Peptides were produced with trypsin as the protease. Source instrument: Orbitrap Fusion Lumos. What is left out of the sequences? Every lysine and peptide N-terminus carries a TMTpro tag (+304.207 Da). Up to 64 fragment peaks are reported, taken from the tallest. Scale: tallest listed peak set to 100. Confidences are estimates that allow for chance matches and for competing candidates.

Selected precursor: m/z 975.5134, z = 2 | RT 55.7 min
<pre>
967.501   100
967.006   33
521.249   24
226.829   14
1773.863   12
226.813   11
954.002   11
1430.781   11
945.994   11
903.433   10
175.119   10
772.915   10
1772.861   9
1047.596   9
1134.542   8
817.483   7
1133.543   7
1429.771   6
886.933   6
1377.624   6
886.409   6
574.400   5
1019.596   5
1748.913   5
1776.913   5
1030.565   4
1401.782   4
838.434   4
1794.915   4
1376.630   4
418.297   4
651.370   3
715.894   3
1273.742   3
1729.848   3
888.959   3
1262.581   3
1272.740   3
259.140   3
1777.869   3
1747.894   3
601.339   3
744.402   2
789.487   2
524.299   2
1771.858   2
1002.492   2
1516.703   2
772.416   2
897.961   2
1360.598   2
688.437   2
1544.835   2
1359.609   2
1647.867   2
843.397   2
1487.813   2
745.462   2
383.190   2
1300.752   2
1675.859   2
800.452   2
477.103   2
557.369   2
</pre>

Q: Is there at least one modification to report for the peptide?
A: None to report.

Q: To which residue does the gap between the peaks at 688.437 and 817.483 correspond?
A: For a gap of 129.046, the match is glutamate (E), with residue mass 129.043.

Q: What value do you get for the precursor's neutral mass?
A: The value is 1949.012 Da, the product of (m/z − 1.00728) and 2.

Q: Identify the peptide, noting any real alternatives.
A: IRNEMVPGVEGGMTR (prob. 0.99)

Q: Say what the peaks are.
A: y1 at 175.12 | y5 at 521.25 | y9 at 903.43 | y10 at 1002.49 | y11 at 1133.54 | y12 at 1262.58 | y13 at 1376.63 | b1 at 418.30 | b2 at 574.40 | b3 at 688.44 | b4 at 817.48 | b6 at 1047.60 | b8²⁺ at 601.34 | b9 at 1300.75 | b10 at 1429.77 | b12²⁺ at 772.42 | y2-NH3 at 259.14 | y9-NH3 at 886.41 | y13-NH3 at 1359.61 | b2-NH3 at 557.37 | b4-NH3 at 800.45 | b6-NH3 at 1030.57 | a4 at 789.49 | a6 at 1019.60 | a9 at 1272.74 | a10 at 1401.78 | precursor-NH3²⁺ at 967.01 | internal-PGVE at 383.19 | y11+i at 1134.54 | a9+i at 1273.74 | y13+i at 1377.62 | b10+i at 1430.78

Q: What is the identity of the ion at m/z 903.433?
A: That peak, m/z 903.433, is y9: the last 9 residues (PGVEGGMTR), charge 1+.

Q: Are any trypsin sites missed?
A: 1, located after R2.